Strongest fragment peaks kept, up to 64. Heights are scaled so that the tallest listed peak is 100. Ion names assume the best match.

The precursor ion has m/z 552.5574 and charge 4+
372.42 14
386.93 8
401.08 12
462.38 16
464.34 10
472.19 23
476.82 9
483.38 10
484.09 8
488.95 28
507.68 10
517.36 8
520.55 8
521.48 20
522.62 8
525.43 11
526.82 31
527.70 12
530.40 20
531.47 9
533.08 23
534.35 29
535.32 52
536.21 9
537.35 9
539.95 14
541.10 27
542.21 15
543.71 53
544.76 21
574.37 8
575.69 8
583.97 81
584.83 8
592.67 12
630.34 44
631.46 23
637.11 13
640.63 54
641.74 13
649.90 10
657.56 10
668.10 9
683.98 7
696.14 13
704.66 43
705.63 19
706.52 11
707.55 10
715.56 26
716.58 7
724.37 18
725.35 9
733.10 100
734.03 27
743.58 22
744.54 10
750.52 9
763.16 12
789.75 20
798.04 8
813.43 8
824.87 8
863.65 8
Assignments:
mz,ion
372.42,b7^2
462.38,b4
521.48,b10^2
526.82,y14^3
583.97,y10^2
630.34,b6
640.63,y11^2
704.66,y12^2
733.10,y13^2
743.58,b7
744.54,b7 13C
789.75,y14^2
Top candidate: KYVAPAIGQLTFDATDKQIK [very high]
Elemental formula: C101H163N25O30
Calculated mass: 2206.1998 Da
Intensity explained: 37%
Bond coverage: 6 of 19
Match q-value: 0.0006
Measured neutral mass: 2206.200 Da
Residues the ladder does not order: K1-A4, P5-A6, T11-K20

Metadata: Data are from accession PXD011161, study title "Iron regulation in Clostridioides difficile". The sample was prepared from Clostridioides difficile 050-P50-2011. Conditions of this sample: material: cells (cytoplasmic proteome); genotype: wild type; treatment: low iron; dose: 0.2 µM iron; time: exponential growth phase; medium: Clostridium difficile minimal medium (CDMM). Proteolytic enzyme: trypsin. Instrument = LTQ Orbitrap Elite; fragmentation = CID. Fragment tolerance: 0.5 m/z.